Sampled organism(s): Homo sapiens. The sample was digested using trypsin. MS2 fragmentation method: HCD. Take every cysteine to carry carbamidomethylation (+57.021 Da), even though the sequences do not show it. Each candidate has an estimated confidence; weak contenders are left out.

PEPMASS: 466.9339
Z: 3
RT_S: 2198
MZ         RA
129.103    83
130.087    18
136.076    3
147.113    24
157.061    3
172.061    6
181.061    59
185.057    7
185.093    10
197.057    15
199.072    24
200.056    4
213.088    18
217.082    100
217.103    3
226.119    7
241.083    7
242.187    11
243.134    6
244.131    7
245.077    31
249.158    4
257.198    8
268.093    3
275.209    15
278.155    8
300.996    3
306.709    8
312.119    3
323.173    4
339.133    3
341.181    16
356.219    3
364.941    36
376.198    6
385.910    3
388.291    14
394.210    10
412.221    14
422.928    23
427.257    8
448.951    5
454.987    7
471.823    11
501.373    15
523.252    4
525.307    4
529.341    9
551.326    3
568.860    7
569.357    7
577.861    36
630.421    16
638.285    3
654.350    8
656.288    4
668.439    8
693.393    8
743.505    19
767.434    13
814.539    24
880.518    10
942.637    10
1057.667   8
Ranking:
  DEPDKAIELLKK 99%
Formula: C62H107N15O21
Cleavages seen: 10 of 11
Protein: Interferon-induced protein with tetratricopeptide repeats 2 (IFIT2, P09913)
Location: 261-272
Taxon: Homo sapiens
Residues the ladder does not order: D1-E2
Peak assignments:
y1-18: 129.103
y1-17: 130.087
y1: 147.113
internal-PD-28: 185.093
internal-PD: 213.088
a2: 217.082
internal-LK: 242.187
internal-IE: 243.134
internal-DK: 244.131
b2: 245.077
y2-18: 257.198
y2: 275.209
y5-18^2+: 306.709
internal-PDK: 341.181
internal-IEL: 356.219
y3: 388.291
internal-PDKA: 412.221
internal-AIEL: 427.257
y8^2+: 471.823
y4: 501.373
internal-PDKAI: 525.307
y9^2+: 529.341
y10-18^2+: 568.860
y10-18^2+ isotope: 569.357
y10^2+: 577.861
y5: 630.421
b6-18: 638.285
internal-PDKAIE: 654.350
b6: 656.288
y6: 743.505
y7: 814.539
y8: 942.637
y9: 1057.667